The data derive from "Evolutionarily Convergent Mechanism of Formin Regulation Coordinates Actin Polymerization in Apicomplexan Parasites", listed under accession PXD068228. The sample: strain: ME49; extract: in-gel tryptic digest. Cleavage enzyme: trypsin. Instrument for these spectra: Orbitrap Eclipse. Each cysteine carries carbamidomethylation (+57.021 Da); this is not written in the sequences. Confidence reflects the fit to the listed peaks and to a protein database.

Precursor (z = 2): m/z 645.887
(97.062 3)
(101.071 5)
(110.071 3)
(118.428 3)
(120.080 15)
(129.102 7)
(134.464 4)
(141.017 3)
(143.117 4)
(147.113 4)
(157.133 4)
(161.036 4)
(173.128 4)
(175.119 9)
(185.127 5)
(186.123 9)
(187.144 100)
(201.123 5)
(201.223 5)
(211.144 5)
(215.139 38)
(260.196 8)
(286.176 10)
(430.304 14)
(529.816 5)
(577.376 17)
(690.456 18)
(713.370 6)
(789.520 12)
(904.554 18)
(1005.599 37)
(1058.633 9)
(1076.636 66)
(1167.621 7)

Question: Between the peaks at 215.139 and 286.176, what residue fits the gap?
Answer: Spacing 71.037 -> alanine (A), residue mass 71.037.

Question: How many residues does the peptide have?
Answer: The peptide is 12 residues long.

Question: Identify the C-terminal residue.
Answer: K (lysine).

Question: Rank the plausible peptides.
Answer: TLATDVLFGLLK
Certainty: 0.99

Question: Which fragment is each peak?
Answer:
- 120.08: imm F
- 129.10: y1-H2O
- 147.11: y1
- 157.13: internal LA-CO
- 185.13: internal LA
- 187.14: a2
- 215.14: b2
- 260.20: y2
- 286.18: b3
- 430.30: y4
- 529.82: y10-H2O 2+
- 577.38: y5
- 690.46: y6
- 789.52: y7
- 904.55: y8
- 1005.60: y9
- 1058.63: y10-H2O
- 1076.64: y10

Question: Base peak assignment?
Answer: At m/z 187.144: a2, corresponding to the first 2 residues (TL), charge 1+, minus CO.